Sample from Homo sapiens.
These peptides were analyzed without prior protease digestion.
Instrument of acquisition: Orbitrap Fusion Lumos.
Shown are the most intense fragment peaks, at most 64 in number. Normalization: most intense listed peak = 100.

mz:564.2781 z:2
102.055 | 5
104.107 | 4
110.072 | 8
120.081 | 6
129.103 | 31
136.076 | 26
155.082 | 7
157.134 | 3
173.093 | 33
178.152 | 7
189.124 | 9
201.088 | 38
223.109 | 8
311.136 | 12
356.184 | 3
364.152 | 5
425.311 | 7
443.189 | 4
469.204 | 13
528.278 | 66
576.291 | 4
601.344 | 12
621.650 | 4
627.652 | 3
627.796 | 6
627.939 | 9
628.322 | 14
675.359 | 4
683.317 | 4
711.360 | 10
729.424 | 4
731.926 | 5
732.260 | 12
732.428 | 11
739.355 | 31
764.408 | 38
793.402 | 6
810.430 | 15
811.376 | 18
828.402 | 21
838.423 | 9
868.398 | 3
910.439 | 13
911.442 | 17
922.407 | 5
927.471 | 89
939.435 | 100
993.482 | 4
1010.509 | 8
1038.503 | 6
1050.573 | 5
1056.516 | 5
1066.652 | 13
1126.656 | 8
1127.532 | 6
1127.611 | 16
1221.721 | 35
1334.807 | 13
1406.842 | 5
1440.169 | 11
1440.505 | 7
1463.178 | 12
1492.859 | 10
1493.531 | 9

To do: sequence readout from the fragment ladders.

A precursor at m/z 564.2781 with charge 2+ means a neutral mass of 1126.542 Da.

y series read C-terminus first; origin at water plus a proton (19.018):
y2 189.124: +170.106 = a mass that would fit A + V, or G + L/I
y? 601.344: +412.220 = a gap (residues unknown)
y? 764.408: +163.064 = Y
y? 927.471: +163.063 = Y
y? 1056.516: +129.045 = E
What remains between the final y ion and the whole peptide (MH+)? 71.03 = A

b series | from N-terminus | start H+ (1.007):
b2 201.088: +200.081 = a mass that would fit A + E, or C + P
b3 364.152: +163.064 = Y
b5 683.317: +319.165 = a mass that would fit R + Y
b6 811.376: +128.059 = Q
b7 939.435: +128.059 = Q
b8 1038.503: +99.068 = V
What remains between the final b ion and the whole peptide (MH+, less water)? 71.04 = A

b 683.317 plus y 601.344 differs from the neutral mass plus two protons by 156.10 = R

The match is AEYYRQQVA (calculated mass 1126.541 Da).

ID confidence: firm
Fragment annotation:
mz,ion
189.124,y2
601.344,y5
764.408,y6
927.471,y7
1056.516,y8
201.088,b2
364.152,b3
683.317,b5
811.376,b6
939.435,b7
1038.503,b8
910.439,y7-NH3
922.407,b7-NH3
173.093,a2
911.442,a7
1010.509,a8
576.291,YRQQ internal
102.055,Imm-E
136.076,Imm-Y